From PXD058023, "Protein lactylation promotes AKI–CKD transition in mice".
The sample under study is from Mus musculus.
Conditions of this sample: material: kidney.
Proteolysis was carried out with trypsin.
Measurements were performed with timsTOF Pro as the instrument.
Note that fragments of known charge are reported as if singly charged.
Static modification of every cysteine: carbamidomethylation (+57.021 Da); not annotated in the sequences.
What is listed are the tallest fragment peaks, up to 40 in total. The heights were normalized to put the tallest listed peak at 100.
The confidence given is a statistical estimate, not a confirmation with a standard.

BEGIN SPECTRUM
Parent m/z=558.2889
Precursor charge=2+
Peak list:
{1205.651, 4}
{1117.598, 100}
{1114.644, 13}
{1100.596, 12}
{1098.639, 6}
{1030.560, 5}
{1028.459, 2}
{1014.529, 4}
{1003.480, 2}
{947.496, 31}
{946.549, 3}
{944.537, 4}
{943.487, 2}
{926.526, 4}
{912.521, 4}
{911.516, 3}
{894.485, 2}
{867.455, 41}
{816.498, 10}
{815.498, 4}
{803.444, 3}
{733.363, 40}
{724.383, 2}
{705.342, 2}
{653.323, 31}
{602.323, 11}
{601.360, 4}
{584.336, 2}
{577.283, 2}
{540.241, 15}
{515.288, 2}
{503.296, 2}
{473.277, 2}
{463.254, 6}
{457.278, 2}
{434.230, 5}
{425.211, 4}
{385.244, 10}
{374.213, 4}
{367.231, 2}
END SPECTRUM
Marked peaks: y3 +YSR = 425.211 | y4 +D = 540.241 | y5 +L = 653.323 | y6 +K[hydroxyisobutyryl] = 867.455 | y6++ = 434.230 | y7 +F = 1014.529 | b3 +TFK[hydroxyisobutyryl] = 463.254
ID: TFK[hydroxyisobutyryl]LDYSR, probability 90%
Elemental formula: C51H78N12O16
Theoretical neutral mass: 1114.5659 Da
Mass error: -2.4 ppm
Matched intensity: 26%
Bond coverage: 5 of 7
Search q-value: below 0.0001
Residues the ladder does not order: Y6-R8